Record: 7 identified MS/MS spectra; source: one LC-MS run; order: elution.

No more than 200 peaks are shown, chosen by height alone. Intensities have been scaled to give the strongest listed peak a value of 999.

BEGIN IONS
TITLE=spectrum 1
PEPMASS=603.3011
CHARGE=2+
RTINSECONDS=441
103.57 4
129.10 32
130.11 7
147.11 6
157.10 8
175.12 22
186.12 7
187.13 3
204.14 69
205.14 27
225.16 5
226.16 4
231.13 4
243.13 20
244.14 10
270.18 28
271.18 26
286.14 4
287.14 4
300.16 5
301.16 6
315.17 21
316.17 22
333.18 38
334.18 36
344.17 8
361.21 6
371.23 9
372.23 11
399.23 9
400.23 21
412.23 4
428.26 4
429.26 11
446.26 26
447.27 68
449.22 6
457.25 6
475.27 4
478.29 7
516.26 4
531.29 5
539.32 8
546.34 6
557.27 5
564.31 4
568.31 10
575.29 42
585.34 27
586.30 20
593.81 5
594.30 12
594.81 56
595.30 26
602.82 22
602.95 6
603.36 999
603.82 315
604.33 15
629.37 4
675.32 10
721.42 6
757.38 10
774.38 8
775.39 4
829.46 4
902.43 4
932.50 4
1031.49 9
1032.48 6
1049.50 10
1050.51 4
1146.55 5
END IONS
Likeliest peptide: RYEPEVQER (highly likely)
Cleavages seen: 6 of 8 | Organism: Acididesulfobacillus acetoxydans
Peak assignments: 175.12 y1; 531.29 y4; 757.38 y6; 1049.50 y8; 449.22 b3; 675.32 b5; 774.38 b6; 902.43 b7; 1031.49 b8; 516.26 b8²⁺; 287.14 y2-NH3; 1032.48 y8-NH3; 594.30 precursor-H2O²⁺; 775.39 b6 iso1; 1050.51 y8 iso1

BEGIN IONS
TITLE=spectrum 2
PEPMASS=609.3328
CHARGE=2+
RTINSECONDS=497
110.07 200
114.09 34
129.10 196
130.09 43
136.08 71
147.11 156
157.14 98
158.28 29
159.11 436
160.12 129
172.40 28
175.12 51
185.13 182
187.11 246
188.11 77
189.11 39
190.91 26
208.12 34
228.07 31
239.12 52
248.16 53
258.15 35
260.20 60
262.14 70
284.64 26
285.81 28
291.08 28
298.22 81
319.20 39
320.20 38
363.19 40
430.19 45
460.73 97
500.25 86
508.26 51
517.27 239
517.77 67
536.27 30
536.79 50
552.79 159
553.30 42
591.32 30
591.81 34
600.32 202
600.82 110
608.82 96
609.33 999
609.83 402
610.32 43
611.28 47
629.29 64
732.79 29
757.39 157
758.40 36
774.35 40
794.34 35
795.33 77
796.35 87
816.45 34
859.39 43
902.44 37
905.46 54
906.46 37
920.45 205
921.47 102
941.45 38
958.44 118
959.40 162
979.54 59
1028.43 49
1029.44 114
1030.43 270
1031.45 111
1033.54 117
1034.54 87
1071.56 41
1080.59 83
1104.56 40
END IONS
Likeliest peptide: LALYKEHTDK (almost certain)
Cleavages seen: 9 of 9 | Organism: Acididesulfobacillus acetoxydans
Peak assignments: 147.11 y1; 262.14 y2; 363.19 y3; 500.25 y4; 629.29 y5; 757.39 y6; 920.45 y7; 460.73 y7²⁺; 1033.54 y8; 517.27 y8²⁺; 552.79 y9²⁺; 185.13 b2; 298.22 b3; 1071.56 b9; 129.10 y1-H2O; 130.09 y1-NH3; 611.28 y5-H2O; 902.44 y7-H2O; 508.26 y8-H2O²⁺; 157.14 a2; 600.32 precursor-H2O²⁺; 609.33 precursor²⁺; 239.12 int. HT; 258.15 int. KE; 110.07 imm(H); 136.08 imm(Y); 517.77 y8²⁺ iso1; 553.30 y9²⁺ iso1; 600.82 precursor-H2O²⁺ iso1; 609.83 precursor²⁺ iso1; 758.40 y6 iso1; 1034.54 y8 iso1

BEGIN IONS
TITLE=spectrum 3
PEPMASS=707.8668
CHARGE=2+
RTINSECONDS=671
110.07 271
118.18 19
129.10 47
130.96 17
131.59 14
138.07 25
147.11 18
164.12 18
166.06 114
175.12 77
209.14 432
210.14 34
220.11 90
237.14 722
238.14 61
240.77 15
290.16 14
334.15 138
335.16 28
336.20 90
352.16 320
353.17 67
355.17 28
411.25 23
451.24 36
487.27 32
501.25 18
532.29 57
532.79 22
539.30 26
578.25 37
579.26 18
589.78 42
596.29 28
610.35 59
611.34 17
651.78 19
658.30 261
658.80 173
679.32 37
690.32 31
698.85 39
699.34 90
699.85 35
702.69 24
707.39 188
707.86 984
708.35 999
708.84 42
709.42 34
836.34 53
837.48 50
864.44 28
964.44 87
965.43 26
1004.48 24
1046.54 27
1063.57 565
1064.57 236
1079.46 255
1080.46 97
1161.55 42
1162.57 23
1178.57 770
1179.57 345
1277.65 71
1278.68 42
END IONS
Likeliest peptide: HVDPEQVAQHVR (almost certain)
Cleavages seen: 8 of 11 | Organism: Acididesulfobacillus acetoxydans
Peak assignments: 175.12 y1; 411.25 y3; 539.30 y4; 610.35 y5; 837.48 y7; 1063.57 y9; 532.29 y9²⁺; 1178.57 y10; 1277.65 y11; 237.14 b2; 352.16 b3; 578.25 b5; 1004.48 b9; 1046.54 y9-NH3; 1161.55 y10-NH3; 334.15 b3-H2O; 209.14 a2; 698.85 precursor-H2O²⁺; 699.34 precursor-NH3²⁺; 110.07 imm(H); 210.14 a2 iso1; 238.14 b2 iso1; 335.16 b3-H2O iso1; 353.17 b3 iso1; 532.79 y9²⁺ iso1; 1064.57 y9 iso1; 1179.57 y10 iso1

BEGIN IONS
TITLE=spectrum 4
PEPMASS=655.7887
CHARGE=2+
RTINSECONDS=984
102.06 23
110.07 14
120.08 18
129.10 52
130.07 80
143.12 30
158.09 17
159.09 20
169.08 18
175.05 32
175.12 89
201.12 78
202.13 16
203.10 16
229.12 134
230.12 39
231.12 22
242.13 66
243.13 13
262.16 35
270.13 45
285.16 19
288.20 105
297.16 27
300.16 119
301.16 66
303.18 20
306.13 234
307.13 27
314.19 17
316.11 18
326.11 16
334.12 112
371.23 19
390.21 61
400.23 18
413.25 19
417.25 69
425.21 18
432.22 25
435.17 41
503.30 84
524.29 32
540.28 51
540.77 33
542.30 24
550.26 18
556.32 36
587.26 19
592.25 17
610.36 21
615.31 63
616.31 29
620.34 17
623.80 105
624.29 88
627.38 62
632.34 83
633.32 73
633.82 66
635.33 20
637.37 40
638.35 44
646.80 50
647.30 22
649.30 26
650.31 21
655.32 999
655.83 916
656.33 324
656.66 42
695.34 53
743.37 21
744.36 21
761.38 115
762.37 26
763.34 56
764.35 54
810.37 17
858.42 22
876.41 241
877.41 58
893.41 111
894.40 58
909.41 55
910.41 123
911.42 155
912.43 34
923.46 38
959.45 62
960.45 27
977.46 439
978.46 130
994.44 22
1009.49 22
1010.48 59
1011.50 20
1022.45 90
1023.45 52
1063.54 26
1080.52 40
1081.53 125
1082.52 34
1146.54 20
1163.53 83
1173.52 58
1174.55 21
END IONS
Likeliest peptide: M(+15.99)WTDEEIQSR (almost certain)
Cleavages seen: 9 of 9 | Organism: Acididesulfobacillus acetoxydans
Peak assignments: 175.12 y1; 262.16 y2; 390.21 y3; 503.30 y4; 632.34 y5; 761.38 y6; 876.41 y7; 977.46 y8; 1163.53 y9; 334.12 b2; 435.17 b3; 158.09 y1-NH3; 615.31 y5-NH3; 743.37 y6-H2O; 744.36 y6-NH3; 959.45 y8-H2O; 270.13 b2-CH4SO; 316.11 b2-H2O; 306.13 a2; 102.06 imm(E); 159.09 imm(W); 307.13 a2 iso1; 616.31 y5-NH3 iso1; 877.41 y7 iso1; 960.45 y8-H2O iso1; 978.46 y8 iso1

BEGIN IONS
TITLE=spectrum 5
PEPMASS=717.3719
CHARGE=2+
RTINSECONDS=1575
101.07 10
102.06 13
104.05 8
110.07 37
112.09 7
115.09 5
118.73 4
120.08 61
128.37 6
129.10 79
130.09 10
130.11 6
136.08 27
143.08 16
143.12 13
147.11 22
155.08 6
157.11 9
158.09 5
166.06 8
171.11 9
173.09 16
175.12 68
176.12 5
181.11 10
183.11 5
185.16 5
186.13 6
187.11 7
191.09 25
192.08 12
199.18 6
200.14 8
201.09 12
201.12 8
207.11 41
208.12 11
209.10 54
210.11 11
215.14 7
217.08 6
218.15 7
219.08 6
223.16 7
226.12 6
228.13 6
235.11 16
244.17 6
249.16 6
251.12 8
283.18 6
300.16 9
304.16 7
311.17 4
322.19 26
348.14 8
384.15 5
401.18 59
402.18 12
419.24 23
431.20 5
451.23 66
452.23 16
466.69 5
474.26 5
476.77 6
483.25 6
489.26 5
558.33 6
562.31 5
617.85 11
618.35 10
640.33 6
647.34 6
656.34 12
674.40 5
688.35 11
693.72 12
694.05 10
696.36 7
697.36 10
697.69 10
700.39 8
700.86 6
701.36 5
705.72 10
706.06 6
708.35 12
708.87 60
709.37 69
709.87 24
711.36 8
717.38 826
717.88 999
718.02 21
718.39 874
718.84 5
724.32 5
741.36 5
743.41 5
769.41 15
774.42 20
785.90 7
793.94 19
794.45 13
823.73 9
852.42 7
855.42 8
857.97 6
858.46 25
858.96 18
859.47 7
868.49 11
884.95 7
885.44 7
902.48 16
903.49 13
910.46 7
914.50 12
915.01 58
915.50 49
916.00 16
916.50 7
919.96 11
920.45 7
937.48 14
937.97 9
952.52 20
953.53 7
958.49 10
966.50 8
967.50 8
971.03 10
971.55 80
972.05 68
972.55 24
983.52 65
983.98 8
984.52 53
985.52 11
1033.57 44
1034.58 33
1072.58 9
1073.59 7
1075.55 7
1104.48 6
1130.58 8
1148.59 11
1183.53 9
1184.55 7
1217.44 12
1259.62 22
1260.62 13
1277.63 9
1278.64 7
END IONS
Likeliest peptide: REDGVVLVDFER (highly likely)
Cleavages seen: 9 of 11 | Organism: Acididesulfobacillus acetoxydans
Peak assignments: 175.12 y1; 304.16 y2; 451.23 y3; 1033.57 y9; 1148.59 y10; 1277.63 y11; 401.18 b3; 656.34 b6; 769.41 b7; 868.49 b8; 983.52 b9; 1130.58 b10; 1259.62 b11; 157.11 y1-H2O; 158.09 y1-NH3; 859.47 y7-H2O; 384.15 b3-NH3; 966.50 b9-NH3; 483.25 b9-H2O²⁺; 708.35 precursor-H2O²⁺; 708.87 precursor-NH3²⁺; 717.38 precursor²⁺; 102.06 imm(E); 112.09 imm(R-NH3); 120.08 imm(F); 176.12 y1 iso1; 402.18 b3 iso1; 452.23 y3 iso1; 709.37 precursor-NH3²⁺ iso1; 709.87 precursor-NH3²⁺ iso2; 717.88 precursor²⁺ iso1; 967.50 b9-NH3 iso1; 984.52 b9 iso1; 985.52 b9 iso2; 1260.62 b11 iso1; 1278.64 y11 iso1

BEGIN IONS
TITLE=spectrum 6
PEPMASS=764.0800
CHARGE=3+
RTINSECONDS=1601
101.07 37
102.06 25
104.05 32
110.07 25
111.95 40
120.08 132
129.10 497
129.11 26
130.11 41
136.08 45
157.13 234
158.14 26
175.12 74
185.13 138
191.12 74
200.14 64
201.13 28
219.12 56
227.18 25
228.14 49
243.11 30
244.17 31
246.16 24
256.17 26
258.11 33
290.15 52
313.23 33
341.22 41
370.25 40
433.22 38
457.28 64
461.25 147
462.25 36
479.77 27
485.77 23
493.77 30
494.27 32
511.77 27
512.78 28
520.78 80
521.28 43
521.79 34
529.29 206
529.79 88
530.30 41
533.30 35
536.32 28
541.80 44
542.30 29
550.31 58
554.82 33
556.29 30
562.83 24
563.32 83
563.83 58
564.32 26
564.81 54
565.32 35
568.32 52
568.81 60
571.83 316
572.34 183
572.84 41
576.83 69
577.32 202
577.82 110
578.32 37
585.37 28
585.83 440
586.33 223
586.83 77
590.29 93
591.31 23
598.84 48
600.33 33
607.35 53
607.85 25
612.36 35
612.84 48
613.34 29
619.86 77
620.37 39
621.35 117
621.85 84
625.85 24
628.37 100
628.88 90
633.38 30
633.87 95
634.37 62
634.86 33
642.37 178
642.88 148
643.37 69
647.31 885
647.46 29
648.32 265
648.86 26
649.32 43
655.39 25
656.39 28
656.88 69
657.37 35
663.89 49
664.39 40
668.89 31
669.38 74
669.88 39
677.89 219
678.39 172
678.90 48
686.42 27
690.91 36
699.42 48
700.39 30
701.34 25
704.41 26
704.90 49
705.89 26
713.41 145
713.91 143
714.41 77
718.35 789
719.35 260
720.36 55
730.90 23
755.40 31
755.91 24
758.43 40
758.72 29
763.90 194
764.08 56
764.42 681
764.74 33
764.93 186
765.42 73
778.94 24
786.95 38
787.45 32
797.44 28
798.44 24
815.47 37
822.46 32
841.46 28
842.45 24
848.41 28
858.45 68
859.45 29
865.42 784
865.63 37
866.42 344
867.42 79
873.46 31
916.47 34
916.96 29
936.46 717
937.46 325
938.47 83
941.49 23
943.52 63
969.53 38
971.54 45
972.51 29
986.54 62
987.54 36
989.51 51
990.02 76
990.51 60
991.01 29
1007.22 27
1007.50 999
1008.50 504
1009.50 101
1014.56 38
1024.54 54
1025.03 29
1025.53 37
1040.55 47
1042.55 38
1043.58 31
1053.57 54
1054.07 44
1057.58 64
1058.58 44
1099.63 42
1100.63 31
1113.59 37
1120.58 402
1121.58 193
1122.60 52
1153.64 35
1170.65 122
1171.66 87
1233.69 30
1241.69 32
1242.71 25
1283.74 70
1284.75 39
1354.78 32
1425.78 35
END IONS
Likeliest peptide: ALKGSKTEQNLLAAFAGESQAR (almost certain)
Cleavages seen: 19 of 21 | Organism: Acididesulfobacillus acetoxydans
Peak assignments: 175.12 y1; 246.16 y2; 461.25 y4; 590.29 y5; 647.31 y6; 718.35 y7; 865.42 y8; 433.22 y8²⁺; 936.46 y9; 1007.50 y10; 1120.58 y11; 989.51 y19²⁺; 1053.57 y20²⁺; 185.13 b2; 313.23 b3; 370.25 b4; 457.28 b5; 585.37 b6; 686.42 b7; 815.47 b8; 943.52 b9; 1057.58 b10; 529.29 b10²⁺; 1170.65 b11; 585.83 b11²⁺; 1283.74 b12; 642.37 b12²⁺; 1354.78 b13; 677.89 b13²⁺; 713.41 b14²⁺; 786.95 b15²⁺; 822.46 b16²⁺; 1040.55 b10-NH3; 520.78 b10-NH3²⁺; 1153.64 b11-NH3; 576.83 b11-H2O²⁺; 577.32 b11-NH3²⁺; 633.87 b12-NH3²⁺; 668.89 b13-H2O²⁺; 669.38 b13-NH3²⁺; 704.41 b14-H2O²⁺; 704.90 b14-NH3²⁺; 157.13 a2; 764.08 precursor³⁺; 191.12 int. AF-CO; 200.14 int. NL-CO; 219.12 int. AF; 227.18 int. LL; 228.14 int. NL; 243.11 int. QN; 256.17 int. LAA; 258.11 int. EQ; 290.15 int. AAF; 341.22 int. NLL; 101.07 imm(Q); 102.06 imm(E); 120.08 imm(F); 129.11 imm(R); 158.14 a2 iso1; 462.25 y4 iso1; 521.28 b10-NH3²⁺ iso1; 529.79 b10²⁺ iso1; 577.82 b11-NH3²⁺ iso1; 578.32 b11-NH3²⁺ iso2; 586.33 b11²⁺ iso1; 586.83 b11²⁺ iso2; 634.37 b12-NH3²⁺ iso1; 642.88 b12²⁺ iso1; 643.37 b12²⁺ iso2; 648.32 y6 iso1; 649.32 y6 iso2; 669.88 b13-NH3²⁺ iso1; 678.39 b13²⁺ iso1; 713.91 b14²⁺ iso1; 714.41 b14²⁺ iso2; 719.35 y7 iso1; 787.45 b15²⁺ iso1; 866.42 y8 iso1; 867.42 y8 iso2; 937.46 y9 iso1; 938.47 y9 iso2; 990.02 y19²⁺ iso1; 1008.50 y10 iso1; 1009.50 y10 iso2; 1054.07 y20²⁺ iso1; 1058.58 b10 iso1; 1121.58 y11 iso1; 1171.66 b11 iso1; 1284.75 b12 iso1

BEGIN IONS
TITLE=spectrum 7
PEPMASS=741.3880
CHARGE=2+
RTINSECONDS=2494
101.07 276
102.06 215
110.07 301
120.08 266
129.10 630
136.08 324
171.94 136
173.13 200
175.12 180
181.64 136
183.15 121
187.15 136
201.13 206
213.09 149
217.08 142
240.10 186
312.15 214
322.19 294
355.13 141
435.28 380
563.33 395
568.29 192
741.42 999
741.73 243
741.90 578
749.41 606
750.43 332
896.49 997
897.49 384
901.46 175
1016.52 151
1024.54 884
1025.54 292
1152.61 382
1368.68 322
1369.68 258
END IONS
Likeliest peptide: ISEQQFWQLFR (almost certain)
Cleavages seen: 10 of 10 | Organism: Acididesulfobacillus acetoxydans
Peak assignments: 175.12 y1; 322.19 y2; 435.28 y3; 563.33 y4; 749.41 y5; 896.49 y6; 1024.54 y7; 1152.61 y8; 1368.68 y10; 201.13 b2; 568.29 y8-NH3²⁺; 312.15 b3-H2O; 173.13 a2; 217.08 int. SE; 101.07 imm(Q); 102.06 imm(E); 120.08 imm(F); 897.49 y6 iso1; 1025.54 y7 iso1; 1369.68 y10 iso1

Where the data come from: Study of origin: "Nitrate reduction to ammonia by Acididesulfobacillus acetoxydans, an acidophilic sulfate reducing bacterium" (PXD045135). The sample was prepared from Acididesulfobacillus acetoxydans. The sample: strain: DSM 29876; material: cells; medium: anoxic basal medium with glycerol and yeast extract; time: mid-exponential phase; treatment: nitrate as electron acceptor (20 mM nitrate). Proteins were subjected to digestion with trypsin. Mass spectrometer Orbitrap Exploris 480, fragmentation HCD.